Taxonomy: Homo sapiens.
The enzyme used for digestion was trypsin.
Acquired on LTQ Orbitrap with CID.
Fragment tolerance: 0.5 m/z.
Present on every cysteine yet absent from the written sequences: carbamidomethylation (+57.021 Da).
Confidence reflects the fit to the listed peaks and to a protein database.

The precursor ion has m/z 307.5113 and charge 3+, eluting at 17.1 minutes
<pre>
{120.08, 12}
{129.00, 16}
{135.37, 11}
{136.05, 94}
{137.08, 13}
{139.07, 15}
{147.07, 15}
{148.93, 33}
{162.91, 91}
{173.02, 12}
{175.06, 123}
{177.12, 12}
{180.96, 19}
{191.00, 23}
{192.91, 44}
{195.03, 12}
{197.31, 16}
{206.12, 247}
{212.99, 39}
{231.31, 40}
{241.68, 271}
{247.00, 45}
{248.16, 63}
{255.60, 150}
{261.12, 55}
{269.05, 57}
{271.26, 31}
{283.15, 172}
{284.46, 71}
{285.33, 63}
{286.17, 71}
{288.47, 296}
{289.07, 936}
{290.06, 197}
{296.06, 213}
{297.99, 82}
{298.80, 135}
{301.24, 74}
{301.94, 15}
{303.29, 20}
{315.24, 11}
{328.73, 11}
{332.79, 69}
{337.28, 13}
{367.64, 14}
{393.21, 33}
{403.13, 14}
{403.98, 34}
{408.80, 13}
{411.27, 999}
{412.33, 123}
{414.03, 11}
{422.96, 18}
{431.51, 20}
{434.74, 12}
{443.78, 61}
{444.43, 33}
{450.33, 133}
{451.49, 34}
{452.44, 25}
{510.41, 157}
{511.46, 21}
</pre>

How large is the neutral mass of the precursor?
919.512 Da, where the mass equals 3 times (m/z − 1.00728).

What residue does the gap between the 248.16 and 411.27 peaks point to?
Subtraction gives 163.11, which matches the residue mass of tyrosine (Y) (163.06).

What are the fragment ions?
136.05,imm. Y
206.12,b4^2+ or y3^2+
248.16,y2
255.60,y4^2+ or b5^2+
332.79,y6^2+
411.27,y3
412.33,y3 M+1
510.41,y4 or b5

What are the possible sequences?
NK(me)PGVYTK (0.85)

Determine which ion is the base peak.
The m/z 411.27 peak is y3, meaning the last 3 residues (YTK), charge 1+.

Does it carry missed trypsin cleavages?
There are none.